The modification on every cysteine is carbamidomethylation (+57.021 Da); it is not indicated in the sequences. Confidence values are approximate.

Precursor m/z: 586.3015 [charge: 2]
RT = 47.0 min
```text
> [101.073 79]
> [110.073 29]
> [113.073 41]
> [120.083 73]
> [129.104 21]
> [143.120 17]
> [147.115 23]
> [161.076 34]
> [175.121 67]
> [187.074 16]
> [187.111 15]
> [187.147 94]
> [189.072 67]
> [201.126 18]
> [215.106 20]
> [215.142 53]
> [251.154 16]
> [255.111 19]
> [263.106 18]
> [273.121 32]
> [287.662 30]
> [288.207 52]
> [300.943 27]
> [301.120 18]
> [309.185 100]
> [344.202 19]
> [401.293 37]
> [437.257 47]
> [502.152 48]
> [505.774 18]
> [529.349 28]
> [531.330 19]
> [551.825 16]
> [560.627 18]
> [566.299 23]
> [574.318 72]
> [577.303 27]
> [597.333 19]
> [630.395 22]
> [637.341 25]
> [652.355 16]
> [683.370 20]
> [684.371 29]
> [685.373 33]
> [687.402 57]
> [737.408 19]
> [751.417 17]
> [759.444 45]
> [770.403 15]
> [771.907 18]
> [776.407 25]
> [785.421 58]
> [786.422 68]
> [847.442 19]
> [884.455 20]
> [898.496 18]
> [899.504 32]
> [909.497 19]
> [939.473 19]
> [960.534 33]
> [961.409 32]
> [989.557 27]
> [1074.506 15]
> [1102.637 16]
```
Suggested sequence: GMVNTVSHLVD
Confidence: 65%
Annotation: [(110.073, "imm. H"), (161.076, "a(2)"), (189.072, "b(2)"), (215.106, "y(2)-H2O"), (770.403, "y(7)"), (884.455, "y(8)"), (939.473, "b(9)")]

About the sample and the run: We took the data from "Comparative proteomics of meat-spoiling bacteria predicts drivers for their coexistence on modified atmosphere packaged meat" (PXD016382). Recorded for this sample: material: bacterial cells; medium: meat simulation medium; time: exponential growth phase. Peptides were generated by digestion with trypsin. Spectra were recorded on Q Exactive HF-X using HCD fragmentation.